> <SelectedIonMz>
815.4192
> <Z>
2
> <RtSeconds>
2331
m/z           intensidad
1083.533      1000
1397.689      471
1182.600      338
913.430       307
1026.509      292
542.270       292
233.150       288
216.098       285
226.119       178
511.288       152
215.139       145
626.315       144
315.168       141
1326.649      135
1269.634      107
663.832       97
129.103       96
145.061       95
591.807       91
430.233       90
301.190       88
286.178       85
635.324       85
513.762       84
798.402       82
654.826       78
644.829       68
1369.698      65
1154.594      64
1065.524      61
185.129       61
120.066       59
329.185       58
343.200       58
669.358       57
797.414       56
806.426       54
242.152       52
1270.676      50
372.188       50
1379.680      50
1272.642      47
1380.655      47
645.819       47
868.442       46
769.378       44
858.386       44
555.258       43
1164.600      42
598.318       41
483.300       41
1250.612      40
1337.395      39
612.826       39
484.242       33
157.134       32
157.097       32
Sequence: KGEPVSAEDLGVSGALT (prob. 0.99)
Modifications: none | Precursor mass error: -1.2 ppm | Share of listed intensity explained: 85% | Neutral mass: 1628.824 Da | Termini: one end was not made by the enzyme | Residues the ladder does not order: K1-E3, P4-V5
Identified fragments:
ion	m/z
b11+	1083.53
b15+	1397.69
b12+	1182.60
b9+	913.43
b10+	1026.51
b11++	542.27
y2+	233.15
int. SGA	216.10
b5+	511.29
y2-H2O+	215.14
b13-H2O++	626.32
b3+	315.17
b14+	1326.65
b13+	1269.63
b14++	663.83
int. GV-CO	129.10
int. SG	145.06
b12++	591.81
y5-H2O+	430.23
y3-H2O+	286.18
b13++	635.32
b10++	513.76
b8+	798.40
b14-H2O++	654.83
a15+	1369.70
b11-H2O+	1065.52
int. AL	185.13
y1+	120.07
int. SGAL	329.19
y4-H2O+	343.20
b7+	669.36
prec-H2O++	806.43
int. GAL	242.15
b15-H2O+	1379.68
b15-NH3+	1380.66
b12-H2O+	1164.60
b6+	598.32
int. PVSAE	484.24
int. AL-CO	157.13
int. GV	157.10

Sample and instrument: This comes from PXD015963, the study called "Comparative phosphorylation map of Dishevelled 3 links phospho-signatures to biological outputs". The biological source of the sample is Homo sapiens. The peptides result from digestion with trypsin. Acquisition: HCD on LTQ Orbitrap Elite.